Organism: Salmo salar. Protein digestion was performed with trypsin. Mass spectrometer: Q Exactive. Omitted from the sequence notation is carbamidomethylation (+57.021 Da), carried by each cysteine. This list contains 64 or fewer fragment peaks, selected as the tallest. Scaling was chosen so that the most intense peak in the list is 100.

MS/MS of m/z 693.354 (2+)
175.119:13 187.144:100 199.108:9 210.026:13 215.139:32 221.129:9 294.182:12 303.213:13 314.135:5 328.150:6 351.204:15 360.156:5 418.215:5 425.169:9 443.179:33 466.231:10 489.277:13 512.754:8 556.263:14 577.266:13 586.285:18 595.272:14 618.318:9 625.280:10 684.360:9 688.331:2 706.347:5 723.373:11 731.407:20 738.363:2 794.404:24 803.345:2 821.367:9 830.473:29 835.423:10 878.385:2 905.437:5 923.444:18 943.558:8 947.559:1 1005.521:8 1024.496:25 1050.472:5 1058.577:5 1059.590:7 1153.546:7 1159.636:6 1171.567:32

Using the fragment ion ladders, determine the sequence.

Precursor (2+) at m/z 693.354: neutral mass 1384.693 Da.

y ladder, starting at 19.018 for water plus a proton, read from the C-terminus:
y2 294.182: +275.164 = a gap consistent with F + K
y3 351.204: +57.022 = G
y4 466.231: +115.027 = D
y5 595.272: +129.041 = E
y6 723.373: +128.101 = K
y7 794.404: +71.031 = A
y8 923.444: +129.040 = E
y9 1024.496: +101.052 = T
y10 1171.567: +147.071 = F
Beyond the last y ion, up to the whole peptide (MH+): 214.13 = a gap consistent with L/I + T

So far the sequence reads <214.13>FTEAKEDG<275.164>, with masses in place of the unread parts.

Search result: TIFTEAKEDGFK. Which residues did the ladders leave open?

214.13: TI, 214.132 by calculation
275.164: FK, 275.163 by calculation
Whole peptide: calculated 1384.687 Da, measured 1384.693.

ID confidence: very strong, 99%
Assigned peaks: a2 at 187.144; y10 at 1171.567; b2 at 215.139; y9 at 1024.496; y7 at 794.404; y10++ at 586.285; y8 at 923.444; y3 at 351.204; y5 at 595.272; y5-H2O at 577.266; y2 at 294.182; y6 at 723.373; y4 at 466.231; y9++ at 512.754; y10-H2O at 1153.546; y6-NH3 at 706.347; y8-H2O at 905.437